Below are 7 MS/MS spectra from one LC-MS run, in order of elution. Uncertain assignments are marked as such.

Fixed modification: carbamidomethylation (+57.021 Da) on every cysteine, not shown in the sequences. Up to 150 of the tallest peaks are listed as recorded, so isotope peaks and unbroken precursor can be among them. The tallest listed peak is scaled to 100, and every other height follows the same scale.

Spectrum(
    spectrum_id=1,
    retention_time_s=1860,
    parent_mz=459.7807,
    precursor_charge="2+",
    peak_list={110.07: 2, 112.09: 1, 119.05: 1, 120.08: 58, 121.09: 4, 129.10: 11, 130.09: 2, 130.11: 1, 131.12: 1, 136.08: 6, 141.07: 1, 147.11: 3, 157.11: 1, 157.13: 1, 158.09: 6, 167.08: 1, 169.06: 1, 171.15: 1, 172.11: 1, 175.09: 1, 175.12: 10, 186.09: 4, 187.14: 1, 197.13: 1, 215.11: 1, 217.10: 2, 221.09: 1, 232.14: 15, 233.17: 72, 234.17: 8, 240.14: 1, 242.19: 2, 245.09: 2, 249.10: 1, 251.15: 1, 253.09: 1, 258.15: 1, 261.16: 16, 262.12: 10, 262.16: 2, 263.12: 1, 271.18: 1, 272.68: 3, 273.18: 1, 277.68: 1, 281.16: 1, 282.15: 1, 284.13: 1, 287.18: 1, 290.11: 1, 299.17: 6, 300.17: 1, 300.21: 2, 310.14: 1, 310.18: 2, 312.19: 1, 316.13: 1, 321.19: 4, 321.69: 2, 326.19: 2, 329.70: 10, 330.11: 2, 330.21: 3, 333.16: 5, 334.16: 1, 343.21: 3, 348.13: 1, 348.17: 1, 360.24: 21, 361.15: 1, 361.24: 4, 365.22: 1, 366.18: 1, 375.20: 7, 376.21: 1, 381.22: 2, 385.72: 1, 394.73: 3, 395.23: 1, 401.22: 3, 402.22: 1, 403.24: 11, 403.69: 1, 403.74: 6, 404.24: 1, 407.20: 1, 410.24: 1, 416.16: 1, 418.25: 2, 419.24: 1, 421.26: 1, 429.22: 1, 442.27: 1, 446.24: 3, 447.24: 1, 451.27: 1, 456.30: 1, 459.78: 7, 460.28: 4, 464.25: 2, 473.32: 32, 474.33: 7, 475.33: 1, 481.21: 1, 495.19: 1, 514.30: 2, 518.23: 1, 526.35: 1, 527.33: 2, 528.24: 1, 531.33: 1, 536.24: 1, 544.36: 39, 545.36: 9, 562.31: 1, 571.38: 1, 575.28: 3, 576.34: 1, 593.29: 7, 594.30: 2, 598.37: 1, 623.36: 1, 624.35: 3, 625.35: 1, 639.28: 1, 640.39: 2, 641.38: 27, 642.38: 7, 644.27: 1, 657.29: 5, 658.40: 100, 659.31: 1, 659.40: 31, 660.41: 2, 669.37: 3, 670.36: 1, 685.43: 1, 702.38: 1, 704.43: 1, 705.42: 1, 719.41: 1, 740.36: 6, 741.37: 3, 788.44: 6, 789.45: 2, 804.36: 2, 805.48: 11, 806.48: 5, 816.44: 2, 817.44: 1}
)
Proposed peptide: LFNALKGR
Confidence in the match: 50%
Also possible: LFNAIKGR (prob. 50%)
The I/L forms fit the peaks equally well.
Peaks accounted for (top candidate):
ion	m/z
immonium R-NH3	112.09
immonium F	120.08
immonium F iso1	121.09
y1-H2O	157.11
y1-NH3	158.09
y1	175.12
internal NA	186.09
y2-NH3	215.11
y2	232.14
a2	233.17
a2 iso1	234.17
internal LK	242.19
b2	261.16
internal FN	262.12
b2 iso1	262.16
internal FN iso1	263.12
y5++	272.68
y5++ iso1	273.18
internal NAL	299.17
internal NAL iso1	300.17
y6-NH3++	321.19
y6-NH3++ iso1	321.69
y6++	329.70
y6++ iso1	330.21
internal FNA	333.16
internal FNA iso1	334.16
y3-NH3	343.21
y3	360.24
y3 iso1	361.24
b3	375.20
b3 iso1	376.21
y7-NH3++	394.73
y7-NH3++ iso1	395.23
y7++	403.24
y7++ iso1	403.74
y7++ iso2	404.24
a4	418.25
b4-NH3	429.22
b4	446.24
b4 iso1	447.24
p-NH3++	451.27
y4-NH3	456.30
p++	459.78
p++ iso1	460.28
y4	473.32
y4 iso1	474.33
y4 iso2	475.33
y5-NH3	527.33
y5	544.36
y5 iso1	545.36
y6-NH3	641.38
y6-NH3 iso1	642.38
y6	658.40
y6 iso1	659.40
y6 iso2	660.41
y7-NH3	788.44
y7-NH3 iso1	789.45
y7	805.48
y7 iso1	806.48

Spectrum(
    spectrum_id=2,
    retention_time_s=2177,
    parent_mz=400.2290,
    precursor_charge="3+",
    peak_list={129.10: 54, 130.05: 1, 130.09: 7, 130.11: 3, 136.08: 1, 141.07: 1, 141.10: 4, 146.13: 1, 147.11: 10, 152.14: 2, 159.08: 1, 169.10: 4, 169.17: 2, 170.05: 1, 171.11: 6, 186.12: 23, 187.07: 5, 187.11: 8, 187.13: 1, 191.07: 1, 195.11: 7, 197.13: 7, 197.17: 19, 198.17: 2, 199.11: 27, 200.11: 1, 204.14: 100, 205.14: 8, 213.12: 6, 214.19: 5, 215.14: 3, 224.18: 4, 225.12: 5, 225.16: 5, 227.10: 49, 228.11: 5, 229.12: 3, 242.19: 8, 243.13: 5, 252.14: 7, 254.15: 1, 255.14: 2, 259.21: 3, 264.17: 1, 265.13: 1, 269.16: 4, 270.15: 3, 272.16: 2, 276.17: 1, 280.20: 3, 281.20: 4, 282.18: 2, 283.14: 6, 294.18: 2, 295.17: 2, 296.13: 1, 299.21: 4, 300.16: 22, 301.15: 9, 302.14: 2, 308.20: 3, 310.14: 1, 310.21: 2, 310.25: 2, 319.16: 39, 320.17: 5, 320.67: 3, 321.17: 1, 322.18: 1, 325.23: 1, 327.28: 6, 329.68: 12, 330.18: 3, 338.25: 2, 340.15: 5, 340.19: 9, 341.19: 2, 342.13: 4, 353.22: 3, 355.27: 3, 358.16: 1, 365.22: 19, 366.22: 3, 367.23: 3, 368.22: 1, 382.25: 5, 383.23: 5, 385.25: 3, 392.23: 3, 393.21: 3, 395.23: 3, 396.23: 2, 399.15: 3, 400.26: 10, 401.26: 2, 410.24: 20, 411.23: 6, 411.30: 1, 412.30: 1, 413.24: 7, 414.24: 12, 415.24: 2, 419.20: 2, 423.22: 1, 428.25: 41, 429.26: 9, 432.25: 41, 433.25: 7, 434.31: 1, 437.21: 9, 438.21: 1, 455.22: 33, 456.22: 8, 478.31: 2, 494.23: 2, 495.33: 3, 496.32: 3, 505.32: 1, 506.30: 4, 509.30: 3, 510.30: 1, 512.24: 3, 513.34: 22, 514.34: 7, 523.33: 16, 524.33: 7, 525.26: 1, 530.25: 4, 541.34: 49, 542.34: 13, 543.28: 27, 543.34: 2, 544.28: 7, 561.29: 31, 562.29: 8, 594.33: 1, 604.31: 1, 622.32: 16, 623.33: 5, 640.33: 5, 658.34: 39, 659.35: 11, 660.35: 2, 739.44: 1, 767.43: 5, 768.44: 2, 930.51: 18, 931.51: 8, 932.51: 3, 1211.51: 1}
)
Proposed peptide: KLGELPEIN[Deamidated]GK
Confidence in the match: 99%
Peaks accounted for:
ion	m/z
y1-H2O	129.10
y1-NH3	130.09
y1-H2O iso1	130.11
b3-H2O++	141.10
y1	147.11
internal GE-CO	159.08
internal LG	171.11
y2-H2O	186.12
internal GE	187.07
y2-NH3	187.11
y2-H2O iso1	187.13
internal PE-CO	199.11
internal PE-CO iso1	200.11
y2	204.14
y2 iso1	205.14
a2	214.19
internal EL-CO	215.14
b2-H2O	224.18
internal EL-H2O	225.12
b2-NH3	225.16
internal PE	227.10
internal PE iso1	228.11
internal IN[Deamidated]	229.12
b2	242.19
internal EL	243.13
b3-H2O	281.20
b3-NH3	282.18
b3	299.21
internal LGE	300.16
y3-H2O	301.15
y3-NH3	302.14
y3	319.16
y3 iso1	320.17
y3 iso2	321.17
internal ELP-H2O	322.18
y6++	329.68
y6++ iso1	330.18
internal EIN[Deamidated]-H2O	340.15
internal ELP	340.19
internal ELP iso1	341.19
internal EIN[Deamidated]	358.16
a4	400.26
a4 iso1	401.26
b4-H2O	410.24
internal LGEL	413.24
y4-H2O	414.24
y4-H2O iso1	415.24
b4	428.25
b4 iso1	429.26
y4	432.25
y4 iso1	433.25
internal PEIN[Deamidated]	455.22
internal PEIN[Deamidated] iso1	456.22
internal PEIN[Deamidated]G	512.24
a5	513.34
a5 iso1	514.34
b5-H2O	523.33
b5-H2O iso1	524.33
b5	541.34
b5 iso1	542.34
y5-H2O	543.28
b5 iso2	543.34
y5-H2O iso1	544.28
y5	561.29
y5 iso1	562.29
y6-H2O	640.33
y6	658.34
y6 iso1	659.35
y6 iso2	660.35
b7	767.43
b7 iso1	768.44

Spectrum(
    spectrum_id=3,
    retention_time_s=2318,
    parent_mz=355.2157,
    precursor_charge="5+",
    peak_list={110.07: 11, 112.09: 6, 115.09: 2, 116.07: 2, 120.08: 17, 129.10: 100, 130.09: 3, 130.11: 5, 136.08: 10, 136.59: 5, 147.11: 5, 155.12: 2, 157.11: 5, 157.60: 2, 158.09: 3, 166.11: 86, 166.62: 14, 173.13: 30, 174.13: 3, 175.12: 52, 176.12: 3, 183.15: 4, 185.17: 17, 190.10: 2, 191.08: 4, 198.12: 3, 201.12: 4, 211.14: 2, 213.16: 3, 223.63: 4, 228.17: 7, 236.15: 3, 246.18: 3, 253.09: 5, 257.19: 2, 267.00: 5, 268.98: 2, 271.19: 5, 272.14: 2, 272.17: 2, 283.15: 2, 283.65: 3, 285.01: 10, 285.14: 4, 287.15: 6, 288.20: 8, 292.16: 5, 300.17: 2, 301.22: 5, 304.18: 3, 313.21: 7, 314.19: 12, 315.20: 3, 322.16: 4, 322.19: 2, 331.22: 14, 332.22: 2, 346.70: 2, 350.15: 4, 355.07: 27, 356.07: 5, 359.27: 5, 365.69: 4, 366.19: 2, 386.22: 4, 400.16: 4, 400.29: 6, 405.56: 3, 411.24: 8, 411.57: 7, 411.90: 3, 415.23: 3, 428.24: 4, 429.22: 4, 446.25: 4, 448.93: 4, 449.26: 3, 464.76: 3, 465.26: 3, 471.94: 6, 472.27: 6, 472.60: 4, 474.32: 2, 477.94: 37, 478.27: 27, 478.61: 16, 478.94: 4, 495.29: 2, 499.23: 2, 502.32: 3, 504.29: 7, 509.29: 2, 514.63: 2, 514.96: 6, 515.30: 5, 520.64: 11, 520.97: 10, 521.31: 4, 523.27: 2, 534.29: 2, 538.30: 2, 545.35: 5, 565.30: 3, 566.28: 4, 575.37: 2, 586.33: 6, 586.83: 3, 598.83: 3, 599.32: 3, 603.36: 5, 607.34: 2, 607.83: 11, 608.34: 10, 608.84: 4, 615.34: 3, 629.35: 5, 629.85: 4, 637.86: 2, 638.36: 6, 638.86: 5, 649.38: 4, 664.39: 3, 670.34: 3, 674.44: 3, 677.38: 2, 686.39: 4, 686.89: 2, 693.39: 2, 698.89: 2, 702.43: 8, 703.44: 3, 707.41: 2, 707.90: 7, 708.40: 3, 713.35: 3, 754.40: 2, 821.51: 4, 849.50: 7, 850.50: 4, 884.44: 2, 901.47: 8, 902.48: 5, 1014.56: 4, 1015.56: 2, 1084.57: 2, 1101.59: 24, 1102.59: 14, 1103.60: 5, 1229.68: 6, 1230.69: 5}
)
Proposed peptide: LVKSIFRVVFHDRR
Confidence in the match: 99%
Peaks accounted for:
ion	m/z
immonium H	110.07
immonium R-NH3	112.09
immonium F	120.08
y1-H2O	157.11
y2-NH3++	157.60
y1-NH3	158.09
y2++	166.11
y2++ iso1	166.62
internal SI-CO	173.13
internal SI-CO iso1	174.13
y1	175.12
y1 iso1	176.12
a2	185.17
internal SI	201.12
b2	213.16
y3++	223.63
internal VK	228.17
internal HD	253.09
b5++	271.19
internal DR	272.14
y4-H2O++	283.15
y4-NH3++	283.65
internal FH	285.14
y4++	292.16
internal FR	304.18
y2-H2O	313.21
y2-NH3	314.19
internal VKS	315.20
y2	331.22
y2 iso1	332.22
y5++	365.69
y5++ iso1	366.19
internal FHD	400.16
y9+++	411.24
y9+++ iso1	411.57
y9+++ iso2	411.90
y6++	415.23
y3-H2O	428.24
y3-NH3	429.22
y3	446.25
y10+++	448.93
y10+++ iso1	449.26
y7++	464.76
y7++ iso1	465.26
y11+++	477.94
y11+++ iso1	478.27
y11+++ iso2	478.61
y11+++ iso3	478.94
internal VFHD	499.23
internal FRVV	502.32
internal SIFR	504.29
y12+++	520.64
y12+++ iso1	520.97
y12+++ iso2	521.31
y4-H2O	565.30
y4-NH3	566.28
y9-H2O++	607.34
y9-NH3++	607.83
y9-NH3++ iso1	608.34
y9-NH3++ iso2	608.84
y11-H2O++	707.41
y11-NH3++	707.90
y11-NH3++ iso1	708.40
y5-NH3	713.35

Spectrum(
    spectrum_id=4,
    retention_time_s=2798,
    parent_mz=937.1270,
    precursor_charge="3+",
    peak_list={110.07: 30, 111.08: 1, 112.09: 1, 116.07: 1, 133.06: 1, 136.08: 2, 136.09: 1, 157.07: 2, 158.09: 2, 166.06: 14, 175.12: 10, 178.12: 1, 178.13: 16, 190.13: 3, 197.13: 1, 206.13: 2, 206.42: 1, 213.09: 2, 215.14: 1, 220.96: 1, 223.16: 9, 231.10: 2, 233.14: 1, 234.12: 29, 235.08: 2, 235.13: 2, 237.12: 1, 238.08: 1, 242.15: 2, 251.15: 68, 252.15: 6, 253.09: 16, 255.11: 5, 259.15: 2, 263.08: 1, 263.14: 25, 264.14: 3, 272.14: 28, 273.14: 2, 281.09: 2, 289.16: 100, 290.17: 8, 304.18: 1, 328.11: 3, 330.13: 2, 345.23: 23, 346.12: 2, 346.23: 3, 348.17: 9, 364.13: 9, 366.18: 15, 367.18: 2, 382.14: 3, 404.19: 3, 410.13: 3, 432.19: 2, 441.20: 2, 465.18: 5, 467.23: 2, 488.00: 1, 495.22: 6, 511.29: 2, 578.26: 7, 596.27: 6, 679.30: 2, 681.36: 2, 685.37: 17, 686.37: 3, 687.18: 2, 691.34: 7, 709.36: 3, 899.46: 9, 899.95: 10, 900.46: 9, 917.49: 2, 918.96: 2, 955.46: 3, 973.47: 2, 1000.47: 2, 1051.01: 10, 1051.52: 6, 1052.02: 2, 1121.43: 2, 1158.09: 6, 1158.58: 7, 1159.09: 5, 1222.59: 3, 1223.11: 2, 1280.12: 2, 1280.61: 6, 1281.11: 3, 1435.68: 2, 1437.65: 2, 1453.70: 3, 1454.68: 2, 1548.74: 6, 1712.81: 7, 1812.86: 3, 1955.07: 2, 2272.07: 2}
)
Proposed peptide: LHDETLTYLNQGQSYEIRMLDNR
Confidence in the match: 90%
Peaks accounted for:
ion	m/z
immonium H	110.07
immonium H iso1	111.08
immonium R-NH3	112.09
immonium Y	136.08
y1-NH3	158.09
y1	175.12
internal TL-H2O	197.13
internal ET-H2O	213.09
internal TL	215.14
a2	223.16
internal ET	231.10
b2-H2O	233.14
b2	251.15
b2 iso1	252.15
internal HD	253.09
y2-NH3	272.14
y2-NH3 iso1	273.14
y2	289.16
y2 iso1	290.17
internal DET-H2O	328.11
internal DET	346.12
b3-H2O	348.17
internal HDE-H2O	364.13
b3	366.18
b3 iso1	367.18
internal HDE	382.14
y3	404.19
a4	467.23
b4	495.22
b5-H2O	578.26
b5	596.27
a6	681.36
b6-H2O	691.34
b6	709.36
y7	917.49
y15++	918.96
b8-H2O	955.46
b8	973.47
y17++	1051.01
y19++	1158.09
y20++	1222.59
y21++	1280.12
y21++ iso1	1280.61
y21++ iso2	1281.11

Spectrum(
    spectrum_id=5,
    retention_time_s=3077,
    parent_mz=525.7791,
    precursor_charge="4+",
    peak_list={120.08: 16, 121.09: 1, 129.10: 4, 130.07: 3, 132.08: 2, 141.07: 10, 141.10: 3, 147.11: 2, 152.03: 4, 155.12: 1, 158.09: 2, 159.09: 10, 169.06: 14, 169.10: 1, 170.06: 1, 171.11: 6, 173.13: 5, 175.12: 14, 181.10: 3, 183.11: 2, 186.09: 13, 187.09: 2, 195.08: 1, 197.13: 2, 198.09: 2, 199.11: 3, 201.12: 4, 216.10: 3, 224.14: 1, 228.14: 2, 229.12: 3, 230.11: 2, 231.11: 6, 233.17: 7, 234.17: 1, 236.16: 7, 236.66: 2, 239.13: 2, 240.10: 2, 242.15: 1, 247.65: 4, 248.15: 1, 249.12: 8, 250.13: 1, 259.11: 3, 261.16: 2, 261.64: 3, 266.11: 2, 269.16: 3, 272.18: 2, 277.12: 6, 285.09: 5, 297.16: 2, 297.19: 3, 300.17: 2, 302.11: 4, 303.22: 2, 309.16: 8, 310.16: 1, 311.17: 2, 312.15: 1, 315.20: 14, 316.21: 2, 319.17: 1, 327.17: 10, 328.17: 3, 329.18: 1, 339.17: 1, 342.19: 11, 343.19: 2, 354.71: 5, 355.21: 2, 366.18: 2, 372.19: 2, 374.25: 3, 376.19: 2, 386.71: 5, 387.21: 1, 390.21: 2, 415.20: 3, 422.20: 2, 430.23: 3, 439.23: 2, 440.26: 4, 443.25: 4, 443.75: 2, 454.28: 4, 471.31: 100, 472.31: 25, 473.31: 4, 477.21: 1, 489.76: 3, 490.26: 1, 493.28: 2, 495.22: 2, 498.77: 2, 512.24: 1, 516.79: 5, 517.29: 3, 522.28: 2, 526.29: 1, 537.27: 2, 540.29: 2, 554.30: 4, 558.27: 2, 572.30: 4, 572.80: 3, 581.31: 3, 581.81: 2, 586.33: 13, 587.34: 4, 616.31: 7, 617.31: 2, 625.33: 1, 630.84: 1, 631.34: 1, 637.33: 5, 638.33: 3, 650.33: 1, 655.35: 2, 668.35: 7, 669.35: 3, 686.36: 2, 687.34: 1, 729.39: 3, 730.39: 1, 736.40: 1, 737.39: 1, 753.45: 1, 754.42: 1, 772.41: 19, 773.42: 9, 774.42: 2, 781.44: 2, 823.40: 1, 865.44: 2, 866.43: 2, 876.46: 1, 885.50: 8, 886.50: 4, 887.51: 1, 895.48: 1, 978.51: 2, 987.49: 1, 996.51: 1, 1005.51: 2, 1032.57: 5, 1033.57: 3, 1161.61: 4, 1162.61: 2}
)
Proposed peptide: ANPTQLNTVEFLWDPAKR
Confidence in the match: 99%
Peaks accounted for:
ion	m/z
immonium F	120.08
immonium F iso1	121.09
internal PA-CO	141.10
a2	158.09
immonium W	159.09
b2-NH3	169.06
internal PA	169.10
internal PT-CO	171.11
internal TV-CO	173.13
y1	175.12
internal PT-H2O	181.10
internal TV-H2O	183.11
b2	186.09
internal NT-H2O	198.09
internal PT	199.11
internal TV	201.12
internal NT	216.10
internal LN	228.14
internal VE	229.12
internal TQ	230.11
internal FL-CO	233.17
internal FL-CO iso1	234.17
y4++	236.16
y4++ iso1	236.66
internal QL	242.15
internal EF-CO	249.12
internal EF-CO iso1	250.13
internal EF-H2O	259.11
internal FL	261.16
b3-NH3	266.11
internal LW-CO	272.18
internal EF	277.12
internal PAK	297.19
internal LW	300.17
internal WD	302.11
y2	303.22
internal PTQ-H2O	309.16
internal PTQ-H2O iso1	310.16
internal LNT-H2O	311.17
internal PTQ	327.17
internal PTQ iso1	328.17
internal LNT	329.18
b4-H2O	366.18
internal EFL-H2O	372.19
y3	374.25
internal VEF	376.19
y6++	386.71
y6++ iso1	387.21
internal EFL	390.21
internal LWD	415.20
y7++	443.25
y7++ iso1	443.75
y4-NH3	454.28
y4	471.31
y4 iso1	472.31
y4 iso2	473.31
b5-NH3	495.22
y8++	516.79
y8++ iso1	517.29
internal PTQLN	554.30
y9-H2O++	572.30
y9-H2O++ iso1	572.80
y9++	581.31
y9++ iso1	581.81
y5	586.33
y5 iso1	587.34
b6	625.33
y10++	630.84
y10++ iso1	631.34
internal PTQLNT	655.35
y6	772.41
y6 iso1	773.42
y6 iso2	774.42
b8-NH3	823.40
y7	885.50
y7 iso1	886.50
y7 iso2	887.51
y8	1032.57
y8 iso1	1033.57
y9	1161.61
y9 iso1	1162.61

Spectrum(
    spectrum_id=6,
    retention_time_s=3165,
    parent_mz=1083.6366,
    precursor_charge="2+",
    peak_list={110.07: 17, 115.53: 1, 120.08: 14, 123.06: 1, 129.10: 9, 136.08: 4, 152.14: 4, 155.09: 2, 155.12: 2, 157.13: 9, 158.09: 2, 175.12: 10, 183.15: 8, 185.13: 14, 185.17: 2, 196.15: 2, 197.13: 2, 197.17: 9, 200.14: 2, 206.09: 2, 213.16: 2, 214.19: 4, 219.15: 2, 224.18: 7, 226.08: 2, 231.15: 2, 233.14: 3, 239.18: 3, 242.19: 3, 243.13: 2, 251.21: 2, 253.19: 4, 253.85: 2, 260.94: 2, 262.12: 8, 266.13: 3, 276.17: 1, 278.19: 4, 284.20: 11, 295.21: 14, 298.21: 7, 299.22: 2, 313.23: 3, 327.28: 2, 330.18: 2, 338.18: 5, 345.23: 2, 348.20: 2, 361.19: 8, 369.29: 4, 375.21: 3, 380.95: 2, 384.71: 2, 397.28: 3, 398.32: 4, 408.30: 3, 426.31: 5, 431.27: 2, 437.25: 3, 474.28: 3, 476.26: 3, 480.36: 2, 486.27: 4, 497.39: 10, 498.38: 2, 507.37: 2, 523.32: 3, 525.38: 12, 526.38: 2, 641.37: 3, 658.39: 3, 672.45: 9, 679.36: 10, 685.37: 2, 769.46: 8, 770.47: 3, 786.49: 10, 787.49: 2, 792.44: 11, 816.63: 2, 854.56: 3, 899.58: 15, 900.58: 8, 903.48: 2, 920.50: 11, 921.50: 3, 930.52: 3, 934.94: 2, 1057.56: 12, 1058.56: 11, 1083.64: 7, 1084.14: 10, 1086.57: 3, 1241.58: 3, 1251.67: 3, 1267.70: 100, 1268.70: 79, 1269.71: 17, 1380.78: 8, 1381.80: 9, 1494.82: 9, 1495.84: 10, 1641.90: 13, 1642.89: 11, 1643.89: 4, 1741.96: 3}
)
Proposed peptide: KLALVFNIPLHQINQVYR
Confidence in the match: 99%
Peaks accounted for:
ion	m/z
immonium H	110.07
immonium F	120.08
immonium Y	136.08
internal LA-CO	157.13
y1-NH3	158.09
y1	175.12
internal LA	185.13
internal LV-CO	185.17
internal LV	213.16
a2	214.19
b2-H2O	224.18
b2	242.19
internal FN	262.12
internal HQ	266.13
internal ALV	284.20
b3-H2O	295.21
internal LAL	298.21
internal LAL iso1	299.22
b3	313.23
y2	338.18
internal PLH	348.20
internal VFN	361.19
internal FNI	375.21
internal LALV	397.28
a4	398.32
b4-H2O	408.30
b4	426.31
internal ALVF	431.27
y3	437.25
internal LVFN	474.28
internal PLHQ	476.26
a5	497.39
b5-H2O	507.37
b5	525.38
b5 iso1	526.38
b6	672.45
y5	679.36
b7-NH3	769.46
b7-NH3 iso1	770.47
b7	786.49
y6	792.44
b8	899.58
b8 iso1	900.58
y7-NH3	903.48
y7	920.50
y7 iso1	921.50
y8	1057.56
y8 iso1	1058.56
p++	1083.64
p++ iso1	1084.14
y10	1267.70
y10 iso1	1268.70
y10 iso2	1269.71
y11	1380.78
y12	1494.82
y13	1641.90
y13 iso1	1642.89
y13 iso2	1643.89

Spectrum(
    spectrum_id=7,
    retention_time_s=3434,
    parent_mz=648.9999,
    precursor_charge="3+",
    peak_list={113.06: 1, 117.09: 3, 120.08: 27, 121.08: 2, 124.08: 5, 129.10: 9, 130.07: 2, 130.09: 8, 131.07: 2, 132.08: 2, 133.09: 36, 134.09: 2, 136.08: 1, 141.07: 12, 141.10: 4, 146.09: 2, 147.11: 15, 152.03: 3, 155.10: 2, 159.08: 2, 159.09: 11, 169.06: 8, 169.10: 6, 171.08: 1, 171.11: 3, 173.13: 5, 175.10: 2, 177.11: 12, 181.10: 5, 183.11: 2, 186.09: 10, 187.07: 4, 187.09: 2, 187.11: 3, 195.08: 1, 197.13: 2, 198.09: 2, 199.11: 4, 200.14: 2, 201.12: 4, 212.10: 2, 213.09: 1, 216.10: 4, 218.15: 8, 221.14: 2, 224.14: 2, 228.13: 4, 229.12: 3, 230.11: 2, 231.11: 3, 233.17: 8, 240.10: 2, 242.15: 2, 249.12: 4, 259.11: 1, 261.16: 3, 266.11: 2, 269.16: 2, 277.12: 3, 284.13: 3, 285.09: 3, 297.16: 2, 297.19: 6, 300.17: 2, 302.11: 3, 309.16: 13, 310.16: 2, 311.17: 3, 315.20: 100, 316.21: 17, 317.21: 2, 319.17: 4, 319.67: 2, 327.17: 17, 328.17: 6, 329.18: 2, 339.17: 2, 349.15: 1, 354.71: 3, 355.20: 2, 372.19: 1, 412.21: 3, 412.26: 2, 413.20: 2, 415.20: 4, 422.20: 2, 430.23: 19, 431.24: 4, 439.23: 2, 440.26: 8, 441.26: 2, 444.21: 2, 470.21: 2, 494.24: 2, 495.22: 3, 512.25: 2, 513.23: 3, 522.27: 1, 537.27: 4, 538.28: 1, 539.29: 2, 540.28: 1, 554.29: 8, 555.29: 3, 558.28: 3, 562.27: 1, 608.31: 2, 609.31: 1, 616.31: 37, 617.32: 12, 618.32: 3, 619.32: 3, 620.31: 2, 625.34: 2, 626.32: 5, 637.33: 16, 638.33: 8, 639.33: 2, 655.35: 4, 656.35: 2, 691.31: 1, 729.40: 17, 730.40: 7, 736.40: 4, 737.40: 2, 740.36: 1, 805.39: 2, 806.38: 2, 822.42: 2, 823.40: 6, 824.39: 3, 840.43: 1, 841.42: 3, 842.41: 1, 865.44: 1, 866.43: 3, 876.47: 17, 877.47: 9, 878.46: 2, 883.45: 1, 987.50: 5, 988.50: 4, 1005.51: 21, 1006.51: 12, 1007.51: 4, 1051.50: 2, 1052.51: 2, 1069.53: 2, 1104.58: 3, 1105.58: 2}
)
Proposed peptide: AN[Deamidated]PTQLNTVEFLWDPAK
Confidence in the match: 65%
Also possible: ANPTQ[Deamidated]LNTVEFLWDPAK (prob. 20%); ANPTQLN[Deamidated]TVEFLWDPAK (prob. 10%)
Too few site-determining ions to place the modification firmly.
Peaks accounted for (top candidate):
ion	m/z
immonium F	120.08
immonium F iso1	121.08
y1-H2O	129.10
y1-NH3	130.09
internal PA-CO	141.10
y1	147.11
a2	159.08
immonium W	159.09
b2-H2O	169.06
internal PA	169.10
internal PT-CO	171.11
internal PT-H2O	181.10
b2	187.07
internal NT-H2O	198.09
internal PT	199.11
y2-H2O	200.14
y2-NH3	201.12
internal TQ-H2O	212.10
internal N[Deamidated]P	213.09
internal NT	216.10
y2	218.15
internal LN	228.13
internal VE	229.12
internal TQ	230.11
internal FL-CO	233.17
internal QL	242.15
internal EF-CO	249.12
internal EF-H2O	259.11
internal FL	261.16
b3-H2O	266.11
internal EF	277.12
b3	284.13
y3-H2O	297.19
internal LW	300.17
internal WD	302.11
internal PTQ-H2O	309.16
internal PTQ-H2O iso1	310.16
internal LNT-H2O	311.17
y3	315.20
y3 iso1	316.21
y3 iso2	317.21
internal PTQ	327.17
internal PTQ iso1	328.17
internal LNT	329.18
y4-NH3	413.20
internal LWD	415.20
y4	430.23
y4 iso1	431.24
internal PTQL	440.26
internal PTQL iso1	441.26
internal NTVE	444.21
internal WDPA	470.21
b5-H2O	495.22
internal LWDP	512.25
b5	513.23
internal PTQLN	554.29
internal PTQLN iso1	555.29
internal FLWD	562.27
b6-H2O	608.31
b6-H2O iso1	609.31
y5	616.31
y5 iso1	617.32
y5 iso2	618.32
b6	626.32
internal PTQLNT	655.35
internal PTQLNT iso1	656.35
y6	729.40
y6 iso1	730.40
b7	740.36
b8-H2O	823.40
b8	841.42
b8 iso1	842.41
y7	876.47
y7 iso1	877.47
y8-H2O	987.50
y8-H2O iso1	988.50
y8	1005.51
y8 iso1	1006.51
y8 iso2	1007.51
b10-H2O	1051.50
b10-H2O iso1	1052.51
b10	1069.53
y9	1104.58
y9 iso1	1105.58

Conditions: Source organism: Homo sapiens. Digest: trypsin. Frag. method: HCD.